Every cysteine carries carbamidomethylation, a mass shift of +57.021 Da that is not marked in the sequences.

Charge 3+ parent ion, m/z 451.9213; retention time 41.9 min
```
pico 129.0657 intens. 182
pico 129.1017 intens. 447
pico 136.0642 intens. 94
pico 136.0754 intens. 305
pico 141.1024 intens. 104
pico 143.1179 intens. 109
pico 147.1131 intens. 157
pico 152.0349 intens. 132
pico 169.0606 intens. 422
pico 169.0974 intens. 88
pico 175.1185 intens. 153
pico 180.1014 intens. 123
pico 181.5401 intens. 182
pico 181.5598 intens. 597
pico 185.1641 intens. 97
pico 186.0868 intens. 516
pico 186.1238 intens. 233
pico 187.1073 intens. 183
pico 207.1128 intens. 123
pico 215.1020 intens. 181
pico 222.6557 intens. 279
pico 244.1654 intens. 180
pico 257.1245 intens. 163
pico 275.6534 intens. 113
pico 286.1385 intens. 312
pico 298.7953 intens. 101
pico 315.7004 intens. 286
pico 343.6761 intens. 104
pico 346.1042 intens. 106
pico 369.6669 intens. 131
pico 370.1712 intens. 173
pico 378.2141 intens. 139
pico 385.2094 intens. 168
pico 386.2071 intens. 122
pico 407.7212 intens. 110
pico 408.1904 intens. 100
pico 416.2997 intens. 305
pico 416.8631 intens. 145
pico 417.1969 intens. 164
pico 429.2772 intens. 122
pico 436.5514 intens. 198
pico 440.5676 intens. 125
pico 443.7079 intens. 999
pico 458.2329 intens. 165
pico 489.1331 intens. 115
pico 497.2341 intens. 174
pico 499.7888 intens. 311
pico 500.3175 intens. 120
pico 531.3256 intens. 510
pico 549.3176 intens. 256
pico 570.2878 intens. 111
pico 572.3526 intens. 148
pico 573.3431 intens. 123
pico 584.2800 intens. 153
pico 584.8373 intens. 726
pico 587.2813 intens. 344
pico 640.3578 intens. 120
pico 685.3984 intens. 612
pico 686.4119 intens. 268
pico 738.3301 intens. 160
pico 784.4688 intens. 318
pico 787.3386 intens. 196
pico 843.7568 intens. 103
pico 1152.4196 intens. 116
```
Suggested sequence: GQAVDVVGQAGKPK, almost certain
PTMs: none
Elemental formula: C58H100N18O19
Bonds covered: 9 of 13
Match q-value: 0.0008
Protein match: 26S proteasome non-ATPase regulatory subunit 2 (Psmd2, Q8VDM4)
Protein positions: 847-860
Organism: Mus musculus
Measured neutral mass: 1352.742 Da
Specificity: one end was not made by the enzyme
Stretches of unproven order: G1-Q2, D5-V6, G8-Q9, G11-K12
Annotated peaks: 147.1131: y1; 244.1654: y2; 429.2772: y4; 500.3175: y5; 685.3984: y7; 784.4688: y8; 499.7888: y10++; 549.3176: y11++; 584.8373: y12++; 186.0868: b2; 257.1245: b3; 570.2878: b6; 129.1017: y1-H2O; 640.3578: y13-NH3++; 169.0606: b2-NH3; 286.1385: int. AVD; 385.2094: int. AVDV

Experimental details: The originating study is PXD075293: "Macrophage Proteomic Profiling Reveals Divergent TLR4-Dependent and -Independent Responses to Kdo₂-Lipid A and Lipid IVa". Organism(s): Mus musculus. The sample: strain: immortalized bone-marrow-derived macrophages (iBMDM); material: cells; genotype: wild type; treatment: Pam3CSK4 priming then transfected Kdo2-lipid A (double stimulation); time: 6 h priming then 24 h transfection. Digestion of the proteins employed trypsin. The mass spectrometer used was LTQ Orbitrap Elite, with HCD as the fragmentation method.